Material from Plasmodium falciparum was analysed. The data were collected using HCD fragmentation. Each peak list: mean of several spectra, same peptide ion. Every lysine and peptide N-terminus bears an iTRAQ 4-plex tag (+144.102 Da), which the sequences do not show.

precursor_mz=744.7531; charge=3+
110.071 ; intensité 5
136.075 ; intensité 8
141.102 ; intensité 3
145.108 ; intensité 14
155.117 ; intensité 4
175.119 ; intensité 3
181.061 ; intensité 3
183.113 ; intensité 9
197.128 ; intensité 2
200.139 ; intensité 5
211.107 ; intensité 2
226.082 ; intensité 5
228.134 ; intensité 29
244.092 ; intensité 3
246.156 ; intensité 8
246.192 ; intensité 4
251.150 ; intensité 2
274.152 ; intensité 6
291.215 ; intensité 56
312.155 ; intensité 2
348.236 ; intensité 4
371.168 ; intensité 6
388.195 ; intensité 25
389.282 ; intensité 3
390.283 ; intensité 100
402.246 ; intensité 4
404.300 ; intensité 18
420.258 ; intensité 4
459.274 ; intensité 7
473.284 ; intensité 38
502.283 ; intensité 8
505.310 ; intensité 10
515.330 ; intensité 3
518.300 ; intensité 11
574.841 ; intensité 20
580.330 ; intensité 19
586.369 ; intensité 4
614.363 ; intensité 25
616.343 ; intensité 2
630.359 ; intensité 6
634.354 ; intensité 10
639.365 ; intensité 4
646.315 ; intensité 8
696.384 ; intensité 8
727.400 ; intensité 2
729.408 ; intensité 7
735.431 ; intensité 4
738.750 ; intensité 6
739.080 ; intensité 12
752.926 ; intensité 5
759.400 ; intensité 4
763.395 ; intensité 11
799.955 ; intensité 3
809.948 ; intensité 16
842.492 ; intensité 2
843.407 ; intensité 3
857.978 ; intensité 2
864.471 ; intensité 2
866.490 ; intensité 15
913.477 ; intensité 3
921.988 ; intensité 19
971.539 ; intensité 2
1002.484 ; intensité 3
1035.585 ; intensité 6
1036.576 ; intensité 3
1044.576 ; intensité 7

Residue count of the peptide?
15 residues in total.

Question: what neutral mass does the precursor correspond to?
That works out to 2231.237 Da: (m/z − 1.00728) × 3.

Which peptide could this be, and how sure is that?
ENIININEIKEEDVK 0.99

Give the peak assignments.
291.215 = y1, 390.283 = y2, 505.310 = y3, 634.354 = y4, 763.395 = y5, 1035.585 = y6, 518.300 = y6 2+, 574.841 = y7 2+, 639.365 = y8 2+, 696.384 = y9 2+, 752.926 = y10 2+, 809.948 = y11 2+, 866.490 = y12 2+, 274.152 = b1, 388.195 = b2, 614.363 = b4, 735.431 = b10 2+, 799.955 = b11 2+, 864.471 = b12 2+, 921.988 = b13 2+, 616.343 = y4-H2O, 630.359 = y8-H2O 2+, 857.978 = y12-NH3 2+, 371.168 = b2-NH3, 913.477 = b13-NH3 2+, 246.156 = a1, 473.284 = a3, 586.369 = a4, 738.750 = p-H2O 3+, 739.080 = p-NH3 3+, 200.139 = int. NI-CO, 226.082 = int. NE-H2O, 228.134 = int. NI, 244.092 = int. NE, 402.246 = int. KE, 515.330 = int. EIK, 646.315 = int. KEED, 145.108 = intact tag, 1036.576 = y6 13C

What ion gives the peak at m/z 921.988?
The peak at m/z 921.988 is the ion b13 2+, which here means the first 13 residues (ENIININEIKEED), charge 2+.